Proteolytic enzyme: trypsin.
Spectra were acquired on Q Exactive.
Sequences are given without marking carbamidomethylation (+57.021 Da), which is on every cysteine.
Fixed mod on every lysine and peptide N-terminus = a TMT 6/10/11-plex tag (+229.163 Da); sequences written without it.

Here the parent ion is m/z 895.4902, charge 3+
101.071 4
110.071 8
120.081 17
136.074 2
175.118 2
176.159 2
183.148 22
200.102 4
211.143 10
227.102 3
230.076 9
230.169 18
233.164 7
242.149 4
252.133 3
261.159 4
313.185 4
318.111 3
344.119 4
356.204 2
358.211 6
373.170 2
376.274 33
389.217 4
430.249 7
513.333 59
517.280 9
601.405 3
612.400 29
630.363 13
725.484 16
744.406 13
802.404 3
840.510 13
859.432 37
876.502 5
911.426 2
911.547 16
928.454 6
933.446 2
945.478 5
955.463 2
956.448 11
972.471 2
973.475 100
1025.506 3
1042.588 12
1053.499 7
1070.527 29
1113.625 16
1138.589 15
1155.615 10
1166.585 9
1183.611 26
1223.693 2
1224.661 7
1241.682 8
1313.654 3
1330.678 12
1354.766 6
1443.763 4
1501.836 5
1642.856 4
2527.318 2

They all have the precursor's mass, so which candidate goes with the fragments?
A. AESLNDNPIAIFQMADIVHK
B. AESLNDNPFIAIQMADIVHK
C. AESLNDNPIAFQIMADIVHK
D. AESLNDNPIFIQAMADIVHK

(D)

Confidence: secure, 99%
Peaks accounted for: b_7 = 973.475 | y_2 = 513.333 | b_6 = 859.432 | y_1 = 376.274 | y_3 = 612.400 | b_8 = 1070.527 | b_9 = 1183.611 | PI-CO internal = 183.148 | tag ion = 230.169 | imm(F) = 120.081 | y_6 = 911.547 | y_8 = 1113.625 | y_4 = 725.484 | b_5 = 744.406 | b_4 = 630.363 | y_5 = 840.510 | y_7 = 1042.588 | b_10 = 1330.678 | b_7-NH3 = 956.448 | PI internal = 211.143 | a_9 = 1155.615 | b_3 = 517.280 | b_9-NH3 = 1166.585 | ND internal = 230.076 | y_9 = 1241.682 | imm(H) = 110.071 | IF-CO internal = 233.164 | y_9-NH3 = 1224.661 | b_8-NH3 = 1053.499 | b_2 = 430.249 | PIF internal = 358.211 | y_10 = 1354.766 | y_11 = 1501.836 | a_7 = 945.478 | IQA internal = 313.185 | b_13 = 1642.856 | imm(Q) = 101.071 | NDN internal = 344.119 | FIQ internal = 389.217 | IQ internal = 242.149 | QA internal = 200.102 | b_11 = 1443.763 | IF internal = 261.159 | b_10-NH3 = 1313.654 | MAD internal = 318.111 | b_7-H2O = 955.463